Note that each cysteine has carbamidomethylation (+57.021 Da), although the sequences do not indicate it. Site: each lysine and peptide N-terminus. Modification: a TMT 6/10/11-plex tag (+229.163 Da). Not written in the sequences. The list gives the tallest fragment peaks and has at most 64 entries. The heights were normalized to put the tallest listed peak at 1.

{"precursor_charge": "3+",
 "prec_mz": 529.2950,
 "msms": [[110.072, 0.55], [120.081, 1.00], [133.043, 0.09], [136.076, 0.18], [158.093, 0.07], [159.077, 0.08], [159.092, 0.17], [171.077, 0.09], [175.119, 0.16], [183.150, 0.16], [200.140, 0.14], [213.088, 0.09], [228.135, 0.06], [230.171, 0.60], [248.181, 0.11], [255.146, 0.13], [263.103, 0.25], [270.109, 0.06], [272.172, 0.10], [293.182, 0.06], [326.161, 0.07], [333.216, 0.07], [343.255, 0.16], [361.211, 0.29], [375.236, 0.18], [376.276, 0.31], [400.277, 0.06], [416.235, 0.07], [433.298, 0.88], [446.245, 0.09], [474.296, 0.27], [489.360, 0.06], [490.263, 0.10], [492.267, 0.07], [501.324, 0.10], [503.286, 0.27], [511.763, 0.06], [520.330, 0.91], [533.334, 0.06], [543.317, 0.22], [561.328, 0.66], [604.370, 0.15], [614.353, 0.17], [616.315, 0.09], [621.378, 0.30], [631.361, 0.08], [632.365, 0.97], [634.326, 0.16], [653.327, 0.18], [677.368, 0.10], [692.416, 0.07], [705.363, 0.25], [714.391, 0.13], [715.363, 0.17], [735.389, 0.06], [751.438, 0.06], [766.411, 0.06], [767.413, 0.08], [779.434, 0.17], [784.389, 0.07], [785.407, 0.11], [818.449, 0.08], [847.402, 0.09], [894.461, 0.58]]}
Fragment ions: y1+ at 376.276, y2+ at 433.298, y3+ at 520.330, y4+ at 621.378, y5+ at 692.416, b1+ at 361.211, b2+ at 474.296, b3+ at 561.328, b4+ at 632.365, b5+ at 779.434, b6+ at 894.461, b3-H2O+ at 543.317, b4-H2O+ at 614.353, a1+ at 333.216, a3+ at 533.334, a4+ at 604.370, a5+ at 751.438, internal-SA at 159.077, internal-FN[+0.9840] at 263.103, imm(F) at 120.081, whole tag at 230.171
Best match: MLSAFN[+0.9840]ATSGK
Certainty: 0.99
PTMs: deamidation on N6 | Precursor mass error: +2.8 ppm | From protein: Protein FAM234B (Fam234b, Q8BYI8) | Position in protein: 234-244 | Species: Mus musculus | Order taken from the database: none

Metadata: The sample originates from Mus musculus. Recorded for this sample: strain: C57BL/6J; material: pancreatic islets.